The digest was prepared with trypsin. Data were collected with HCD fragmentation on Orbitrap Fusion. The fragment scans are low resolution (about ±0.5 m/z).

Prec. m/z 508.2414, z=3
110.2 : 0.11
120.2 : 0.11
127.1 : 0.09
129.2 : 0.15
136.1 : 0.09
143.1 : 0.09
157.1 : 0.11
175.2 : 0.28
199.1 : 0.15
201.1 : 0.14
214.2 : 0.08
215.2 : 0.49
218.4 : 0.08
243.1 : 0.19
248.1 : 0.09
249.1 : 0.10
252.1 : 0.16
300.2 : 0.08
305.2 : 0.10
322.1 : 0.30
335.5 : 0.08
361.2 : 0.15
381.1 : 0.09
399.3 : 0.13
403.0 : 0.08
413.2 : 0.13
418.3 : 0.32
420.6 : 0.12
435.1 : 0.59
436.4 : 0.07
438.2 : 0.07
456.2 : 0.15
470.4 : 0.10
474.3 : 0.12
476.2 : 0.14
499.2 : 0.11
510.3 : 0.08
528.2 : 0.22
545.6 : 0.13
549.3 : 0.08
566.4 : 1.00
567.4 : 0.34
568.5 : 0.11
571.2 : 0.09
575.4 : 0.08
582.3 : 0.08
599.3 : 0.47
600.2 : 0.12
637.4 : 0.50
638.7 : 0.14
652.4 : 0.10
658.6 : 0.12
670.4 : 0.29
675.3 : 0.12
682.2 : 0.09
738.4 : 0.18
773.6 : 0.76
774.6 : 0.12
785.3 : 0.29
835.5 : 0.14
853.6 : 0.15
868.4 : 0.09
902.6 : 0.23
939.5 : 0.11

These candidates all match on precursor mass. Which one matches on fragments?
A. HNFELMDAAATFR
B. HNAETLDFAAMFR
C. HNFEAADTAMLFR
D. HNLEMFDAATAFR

Result: C, HNFEAADTAMLFR. Matching the b and y ions to the spectrum gives 7 for A, 4 for B, 17 for C and 5 for D.

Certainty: 0.99
Assigned peaks: y1 +R (175.2) | y2 +F (322.1) | y3 +L (435.1) | y3²⁺ (218.4) | y4 +M (566.4) | y5 +A (637.4) | y6 +T (738.4) | y7 +D (853.6) | b2 +HN (252.1) | b3 +F (399.3) | b4 +E (528.2) | b5 +A (599.3) | b5²⁺ (300.2) | b6 +A (670.4) | b6²⁺ (335.5) | b7 +D (785.3) | b12²⁺ (675.3) | y1-H2O (157.1) | y2-NH3 (305.2) | y4-NH3 (549.3) | b3-H2O (381.1) | b4-H2O (510.3) | b5-NH3 (582.3) | b6-H2O (652.4) | b9-H2O²⁺ (470.4) | y7-H2O²⁺ or y3-NH3 (418.3) | immonium F (120.2) | y4 iso1 (567.4) | b5 iso1 (600.2)